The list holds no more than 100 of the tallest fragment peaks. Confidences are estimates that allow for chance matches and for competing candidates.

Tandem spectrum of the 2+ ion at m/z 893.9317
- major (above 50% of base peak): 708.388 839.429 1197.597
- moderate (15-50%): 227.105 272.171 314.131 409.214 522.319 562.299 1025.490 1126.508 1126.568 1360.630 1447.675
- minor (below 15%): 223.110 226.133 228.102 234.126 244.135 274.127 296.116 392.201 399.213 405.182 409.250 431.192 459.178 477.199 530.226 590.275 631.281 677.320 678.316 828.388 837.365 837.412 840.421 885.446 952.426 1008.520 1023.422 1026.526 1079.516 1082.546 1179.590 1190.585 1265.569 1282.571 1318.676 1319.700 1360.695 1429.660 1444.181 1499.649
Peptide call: LPESYATWMGEIHPR
Probability correct: 0.99
Not ruled out: none
Modifications: none; Formula: C81H119N21O23S; Precursor mass error: -1.1 ppm; Matched intensity: 60%; Cleavages seen: 10 of 14; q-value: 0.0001; Order taken from the database: P2-E3, G10-E11, I12-H13, P14-R15
Assignments:
272.171	y2
522.319	y4
708.388	y6
839.429	y7
1025.490	y8
1126.568	y9
1197.597	y10
1360.630	y11
1447.675	y12
837.412	y14(2+)
590.275	b5
1079.516	b9
1265.569	b11
392.201	y3-17
1179.590	y10-18
1429.660	y12-18
828.388	y14-18(2+)
409.214	b4-18
227.105	int PE
477.199	int PESY

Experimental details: Biological source: Oncorhynchus mykiss. Sample conditions: material: posterior intestinal mucosa; treatment: Yersinia ruckeri biotype 1 (CSF007-82) bath exposure; time: 3 days post exposure; extract: FASP tryptic digest. For digestion, trypsin was used. Measured on TripleTOF 5600.